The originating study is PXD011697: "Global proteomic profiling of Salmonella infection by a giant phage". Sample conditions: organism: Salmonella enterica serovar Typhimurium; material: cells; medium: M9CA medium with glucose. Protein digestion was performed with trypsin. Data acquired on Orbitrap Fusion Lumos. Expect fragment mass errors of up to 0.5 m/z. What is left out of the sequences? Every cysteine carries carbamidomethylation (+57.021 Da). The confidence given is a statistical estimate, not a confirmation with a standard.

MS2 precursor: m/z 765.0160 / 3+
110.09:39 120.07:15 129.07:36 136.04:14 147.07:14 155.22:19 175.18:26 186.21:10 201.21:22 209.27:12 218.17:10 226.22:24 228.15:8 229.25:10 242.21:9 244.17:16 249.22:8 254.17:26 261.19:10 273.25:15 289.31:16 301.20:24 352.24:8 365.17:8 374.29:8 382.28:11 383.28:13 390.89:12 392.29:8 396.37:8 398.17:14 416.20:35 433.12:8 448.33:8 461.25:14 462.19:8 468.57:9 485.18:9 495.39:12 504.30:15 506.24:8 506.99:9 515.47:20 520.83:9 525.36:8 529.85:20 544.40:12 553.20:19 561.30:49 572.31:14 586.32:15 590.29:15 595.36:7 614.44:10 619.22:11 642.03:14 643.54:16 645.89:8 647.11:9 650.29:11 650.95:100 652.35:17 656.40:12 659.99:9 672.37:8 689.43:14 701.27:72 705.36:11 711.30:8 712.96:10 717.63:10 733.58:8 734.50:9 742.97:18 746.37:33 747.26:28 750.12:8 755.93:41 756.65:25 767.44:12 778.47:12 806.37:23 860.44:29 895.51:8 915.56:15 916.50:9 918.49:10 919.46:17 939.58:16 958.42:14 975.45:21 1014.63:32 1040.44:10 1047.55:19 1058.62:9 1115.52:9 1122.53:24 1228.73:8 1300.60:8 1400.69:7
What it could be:
1. DYHHVDKYIFDNGQGGSGQR - very strong, 99%
PTMs: none | Formula: C99H141N31O33 | Calculated mass: 2292.0308 Da | Share of listed intensity explained: 36% | Residues the ladder does not order: D1-H3, G16-Q19
Interpreted peaks: 110.09 [imm H], 120.07 [imm F], 136.04 [imm Y], 175.18 [y1], 398.17 [b3-H2O], 416.20 [b3], 448.33 [b7++], 504.30 [y5], 553.20 [b4], 561.30 [y6], 586.32 [b9++], 650.95 [b10-H2O++], 652.35 [b5], 659.99 [b10++], 689.43 [y7], 717.63 [b11++], 746.37 [y8], 767.44 [b6], 860.44 [y9], 895.51 [b7 or b15++], 939.58 [y17++], 958.42 [b17-H2O++ or y10-NH3], 975.45 [y10], 1040.44 [b8-H2O], 1058.62 [b8], 1122.53 [y11], 1300.60 [b10-H2O]